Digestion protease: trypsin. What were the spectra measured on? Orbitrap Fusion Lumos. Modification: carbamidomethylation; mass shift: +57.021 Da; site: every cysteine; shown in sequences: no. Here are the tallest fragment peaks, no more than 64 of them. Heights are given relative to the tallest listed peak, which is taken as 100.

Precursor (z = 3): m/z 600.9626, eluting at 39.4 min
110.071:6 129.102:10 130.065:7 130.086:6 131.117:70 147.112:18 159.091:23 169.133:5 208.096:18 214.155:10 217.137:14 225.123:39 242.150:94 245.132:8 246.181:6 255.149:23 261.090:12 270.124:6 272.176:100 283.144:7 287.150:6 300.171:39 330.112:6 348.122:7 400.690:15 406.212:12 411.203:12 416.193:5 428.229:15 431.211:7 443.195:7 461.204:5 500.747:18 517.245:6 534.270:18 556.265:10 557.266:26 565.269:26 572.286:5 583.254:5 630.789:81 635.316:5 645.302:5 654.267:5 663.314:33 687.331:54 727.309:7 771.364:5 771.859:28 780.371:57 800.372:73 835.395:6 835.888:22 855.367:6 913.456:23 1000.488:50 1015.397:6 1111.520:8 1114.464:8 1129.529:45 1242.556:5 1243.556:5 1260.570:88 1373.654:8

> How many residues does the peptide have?
Length: 14 residues.

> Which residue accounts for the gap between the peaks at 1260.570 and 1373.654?
Gap 113.084: leucine or isoleucine (L/I), residue mass 113.084.

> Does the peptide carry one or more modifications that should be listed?
No, there is none to report.

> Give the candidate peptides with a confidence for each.
LQWIMESIHEQCVK (99%)

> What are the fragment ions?
272.18 [int. WI-CO], 242.15 [b2], 1260.57 [y10], 630.79 [y10 2+], 800.37 [y6], 780.37 [y12 2+], 687.33 [y11 2+], 1000.49 [y8], 1129.53 [y9], 300.17 [int. WI], 225.12 [b2-NH3], 663.31 [y5], 771.86 [y12-NH3 2+], 565.27 [y9 2+], 159.09 [imm. W], 913.46 [y7], 835.89 [y13-NH3 2+], 147.11 [y1], 534.27 [y4], 500.75 [y8 2+], 400.69 [y6 2+], 428.23 [b3], 217.14 [int. IM-CO], 406.21 [y3], 261.09 [int. ME], 411.20 [b3-NH3], 129.10 [y1-H2O], 214.16 [a2], 556.27 [y9-H2O 2+], 1373.65 [y11], 1111.52 [y9-H2O], 245.13 [int. IM], 348.12 [int. MES], 431.21 [int. WIM], 246.18 [y2], 130.09 [y1-NH3], 517.25 [y4-NH3], 110.07 [imm. H], 330.11 [int. MES-H2O], 835.40 [y13-H2O 2+], 461.20 [int. IMES], 645.30 [y5-H2O], 1243.56 [y10-NH3], 1242.56 [y10-H2O], 771.36 [y12-H2O 2+]

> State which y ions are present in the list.
y1, y2, y3, y4, y5, y6, y7, y8, y9, y10, y11 and y12.